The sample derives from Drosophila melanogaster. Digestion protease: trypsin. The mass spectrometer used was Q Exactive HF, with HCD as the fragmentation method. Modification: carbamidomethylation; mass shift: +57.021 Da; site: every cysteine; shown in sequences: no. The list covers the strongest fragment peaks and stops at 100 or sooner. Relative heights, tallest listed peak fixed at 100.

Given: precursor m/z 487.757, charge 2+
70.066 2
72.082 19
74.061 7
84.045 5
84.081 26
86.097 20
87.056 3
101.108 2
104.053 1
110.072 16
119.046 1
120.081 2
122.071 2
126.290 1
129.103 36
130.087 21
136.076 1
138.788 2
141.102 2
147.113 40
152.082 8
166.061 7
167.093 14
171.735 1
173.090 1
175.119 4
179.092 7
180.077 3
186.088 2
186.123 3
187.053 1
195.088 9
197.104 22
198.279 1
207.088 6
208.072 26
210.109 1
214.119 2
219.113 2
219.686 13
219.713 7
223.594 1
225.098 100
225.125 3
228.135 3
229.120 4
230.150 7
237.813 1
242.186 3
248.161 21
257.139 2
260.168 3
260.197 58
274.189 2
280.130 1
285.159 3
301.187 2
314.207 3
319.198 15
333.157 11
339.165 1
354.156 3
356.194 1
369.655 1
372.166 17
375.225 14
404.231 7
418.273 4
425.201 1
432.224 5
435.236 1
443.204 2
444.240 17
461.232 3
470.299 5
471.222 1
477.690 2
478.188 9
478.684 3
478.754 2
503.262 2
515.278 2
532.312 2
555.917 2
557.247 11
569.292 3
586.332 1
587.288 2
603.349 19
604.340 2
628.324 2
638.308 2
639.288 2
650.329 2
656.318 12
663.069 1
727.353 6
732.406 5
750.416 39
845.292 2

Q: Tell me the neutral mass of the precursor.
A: By the relation M = (m/z − 1.00728) × 2, M is 973.499 Da.

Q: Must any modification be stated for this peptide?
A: Nope.

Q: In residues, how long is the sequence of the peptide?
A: Residues: 9.

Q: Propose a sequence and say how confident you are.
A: SHFANVATK, probability 99%

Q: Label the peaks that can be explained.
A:
* 72.082 = V immonium
* 74.061 = T immonium
* 84.081 = K-NH3 immonium
* 87.056 = N immonium
* 101.108 = K immonium
* 110.072 = H immonium
* 120.081 = F immonium
* 129.103 = y1-H2O
* 130.087 = y1-NH3
* 147.113 = y1
* 186.088 = internal AN
* 186.123 = internal NV-CO
* 197.104 = a2
* 207.088 = b2-H2O
* 214.119 = internal NV
* 219.113 = internal FA
* 225.098 = b2
* 230.150 = y2-H2O
* 248.161 = y2
* 301.187 = y3-H2O
* 319.198 = y3
* 333.157 = internal FAN
* 354.156 = b3-H2O
* 356.194 = internal ANVA
* 372.166 = b3
* 432.224 = internal FANV
* 435.236 = y8-H2O++
* 443.204 = b4
* 444.240 = y8++
* 478.754 = p-H2O++
* 515.278 = y5-NH3
* 532.312 = y5
* 557.247 = b5
* 603.349 = y6
* 628.324 = a6
* 638.308 = b6-H2O
* 639.288 = b6-NH3
* 656.318 = b6
* 727.353 = b7
* 732.406 = y7-H2O
* 750.416 = y7

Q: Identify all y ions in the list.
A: y1, y2, y3, y5, y6, y7 and y8.